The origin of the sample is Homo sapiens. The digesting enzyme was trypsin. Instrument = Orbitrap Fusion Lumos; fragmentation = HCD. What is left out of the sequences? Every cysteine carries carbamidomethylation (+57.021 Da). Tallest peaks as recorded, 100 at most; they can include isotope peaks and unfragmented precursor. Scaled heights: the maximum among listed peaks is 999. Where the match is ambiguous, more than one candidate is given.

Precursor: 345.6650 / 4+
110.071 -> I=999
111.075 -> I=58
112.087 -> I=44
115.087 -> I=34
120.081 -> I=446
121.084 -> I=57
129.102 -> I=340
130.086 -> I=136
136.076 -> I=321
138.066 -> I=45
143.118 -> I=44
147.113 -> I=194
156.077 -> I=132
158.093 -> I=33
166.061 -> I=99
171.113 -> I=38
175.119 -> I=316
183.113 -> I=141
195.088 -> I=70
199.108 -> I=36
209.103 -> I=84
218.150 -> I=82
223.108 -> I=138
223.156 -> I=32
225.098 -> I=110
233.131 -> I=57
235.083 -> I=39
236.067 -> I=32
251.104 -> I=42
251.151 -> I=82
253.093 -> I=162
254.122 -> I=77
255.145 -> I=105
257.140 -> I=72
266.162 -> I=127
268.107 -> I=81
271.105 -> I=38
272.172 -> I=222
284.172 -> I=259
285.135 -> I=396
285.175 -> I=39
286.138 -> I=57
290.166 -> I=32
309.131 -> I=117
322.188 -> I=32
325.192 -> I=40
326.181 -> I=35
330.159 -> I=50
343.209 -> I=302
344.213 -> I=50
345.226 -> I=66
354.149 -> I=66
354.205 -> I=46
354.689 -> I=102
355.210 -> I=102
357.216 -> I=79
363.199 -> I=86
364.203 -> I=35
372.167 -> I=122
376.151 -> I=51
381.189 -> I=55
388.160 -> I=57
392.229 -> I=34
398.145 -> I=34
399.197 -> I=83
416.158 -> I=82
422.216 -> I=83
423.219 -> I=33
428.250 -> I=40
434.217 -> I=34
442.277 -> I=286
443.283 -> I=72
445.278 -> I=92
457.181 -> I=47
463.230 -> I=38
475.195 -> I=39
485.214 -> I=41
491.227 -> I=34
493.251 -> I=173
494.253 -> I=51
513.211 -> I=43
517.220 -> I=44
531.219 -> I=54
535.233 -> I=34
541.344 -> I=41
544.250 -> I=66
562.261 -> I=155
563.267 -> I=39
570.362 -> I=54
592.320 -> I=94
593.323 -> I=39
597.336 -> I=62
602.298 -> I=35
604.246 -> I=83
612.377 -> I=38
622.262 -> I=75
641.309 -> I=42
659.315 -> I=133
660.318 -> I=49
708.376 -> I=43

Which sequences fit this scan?
VFHSYSPYDHK - 99%

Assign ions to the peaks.
imm(H) 110.071
imm(H) iso1 111.075
imm(F) 120.081
imm(F) iso1 121.084
y1-H2O 129.102
y1-NH3 130.086
imm(Y) 136.076
y1 147.113
y2-H2O 266.162
y2 284.172
y2 iso1 285.175
y5²⁺ 330.159
int. FHS 372.167
int. PYD 376.151
y3-H2O 381.189
int. HSY 388.160
y3 399.197
int. YDH 416.158
int. HSYS 475.195
b8²⁺ 491.227
int. PYDH 513.211
int. FHSY 535.233
y4-H2O 544.250
y4 562.261
y4 iso1 563.267
y5-H2O 641.309
y5 659.315
y5 iso1 660.318
Looks chimeric with: NGHLAVVAPR, 3+, precursor 345.20. Ions: y1 175.119, y2 272.172, b3 309.131, y3 343.209, b4 422.216, y4 442.277, b5 493.251, y5 541.344, b6 592.320